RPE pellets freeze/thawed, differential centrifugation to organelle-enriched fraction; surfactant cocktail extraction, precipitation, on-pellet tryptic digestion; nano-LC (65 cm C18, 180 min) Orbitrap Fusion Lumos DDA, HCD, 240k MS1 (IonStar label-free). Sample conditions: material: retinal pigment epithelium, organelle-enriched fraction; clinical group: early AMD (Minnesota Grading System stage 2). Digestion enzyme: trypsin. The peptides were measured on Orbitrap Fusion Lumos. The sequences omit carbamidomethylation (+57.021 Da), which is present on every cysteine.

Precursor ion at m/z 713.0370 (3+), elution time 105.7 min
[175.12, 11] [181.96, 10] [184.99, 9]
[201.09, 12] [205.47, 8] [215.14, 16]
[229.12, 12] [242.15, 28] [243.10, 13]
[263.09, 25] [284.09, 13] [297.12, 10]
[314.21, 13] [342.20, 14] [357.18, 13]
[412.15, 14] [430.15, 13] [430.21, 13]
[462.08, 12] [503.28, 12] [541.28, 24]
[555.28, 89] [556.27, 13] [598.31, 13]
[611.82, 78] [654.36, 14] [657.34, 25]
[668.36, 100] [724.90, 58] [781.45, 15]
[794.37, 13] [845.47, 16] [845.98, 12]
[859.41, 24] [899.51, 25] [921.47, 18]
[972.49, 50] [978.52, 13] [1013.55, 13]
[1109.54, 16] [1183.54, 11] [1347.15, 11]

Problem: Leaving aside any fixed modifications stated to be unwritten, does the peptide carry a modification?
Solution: No modification to report.

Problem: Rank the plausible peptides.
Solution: {"NRPSFQEIHLLLLQQGDE": "firm, 99%"}

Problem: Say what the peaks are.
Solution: b(11)++ = 668.36, b(9)++ = 555.28, b(10)++ = 611.82, b(12)++ = 724.90, b(8)+ = 972.49, internal LQ = 242.15, y(2)+ = 263.09, b(7)+ = 859.41, b(14)++ = 845.47, b(9)+ = 1109.54, b(13)++ = 781.45, y(4)-H2O+ = 430.15

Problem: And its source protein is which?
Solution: Discoidin domain-containing receptor 2 (DDR2, Q16832), residues 838 to 855.

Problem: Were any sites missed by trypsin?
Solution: Count: 0.

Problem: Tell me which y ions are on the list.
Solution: y2.